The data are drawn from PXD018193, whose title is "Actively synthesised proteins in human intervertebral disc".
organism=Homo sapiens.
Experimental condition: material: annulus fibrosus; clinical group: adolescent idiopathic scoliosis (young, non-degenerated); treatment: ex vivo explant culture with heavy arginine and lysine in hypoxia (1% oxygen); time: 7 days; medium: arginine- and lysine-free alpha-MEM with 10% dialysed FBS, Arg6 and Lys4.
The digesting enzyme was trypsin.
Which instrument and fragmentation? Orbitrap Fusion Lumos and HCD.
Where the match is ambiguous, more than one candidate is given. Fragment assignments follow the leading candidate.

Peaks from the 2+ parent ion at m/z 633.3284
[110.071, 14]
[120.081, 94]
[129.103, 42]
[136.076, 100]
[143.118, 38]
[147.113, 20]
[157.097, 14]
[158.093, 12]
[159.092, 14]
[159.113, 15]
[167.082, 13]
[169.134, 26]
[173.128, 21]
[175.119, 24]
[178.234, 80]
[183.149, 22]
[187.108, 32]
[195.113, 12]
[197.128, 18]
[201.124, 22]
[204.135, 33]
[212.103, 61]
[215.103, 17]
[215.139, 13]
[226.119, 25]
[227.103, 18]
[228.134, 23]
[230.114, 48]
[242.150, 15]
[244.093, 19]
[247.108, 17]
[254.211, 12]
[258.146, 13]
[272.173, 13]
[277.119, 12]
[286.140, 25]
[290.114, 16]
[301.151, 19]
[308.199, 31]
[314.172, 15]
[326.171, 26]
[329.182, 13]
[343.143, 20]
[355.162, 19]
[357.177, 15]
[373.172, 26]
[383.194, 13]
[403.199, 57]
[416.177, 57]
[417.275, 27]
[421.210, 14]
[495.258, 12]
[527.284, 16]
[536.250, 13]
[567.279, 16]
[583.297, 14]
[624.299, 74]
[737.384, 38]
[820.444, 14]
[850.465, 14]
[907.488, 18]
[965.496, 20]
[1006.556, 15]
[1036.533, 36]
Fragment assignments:
- 147.113: y(1)
- 204.135: y(2)
- 567.279: y(5)
- 624.299: y(6)
- 737.384: y(7)
- 850.465: y(8)
- 965.496: y(9)
- 1036.533: y(10)
- 230.114: b(2)
- 301.151: b(3)
- 416.177: b(4)
- 129.103: y(1)-H2O
- 187.108: y(2)-NH3
- 212.103: b(2)-H2O
- 258.146: internal LGS
- 286.140: internal VAD
- 120.081: imm. F
Peptide candidates:
1) (+43.01)-SVADLLGSFEGK (probable, 85%)
2) anything else (outside chance, 15%)
PTMs: carbamylation on the N-terminus
Molecular formula: C55H88N14O20
Calculated monoisotopic mass: 1264.6299 Da
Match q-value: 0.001
Protein match: Coiled-coil domain-containing protein 80 (CCDC80, Q76M96)
Protein's organism: Homo sapiens
Observed mass: 1264.642 Da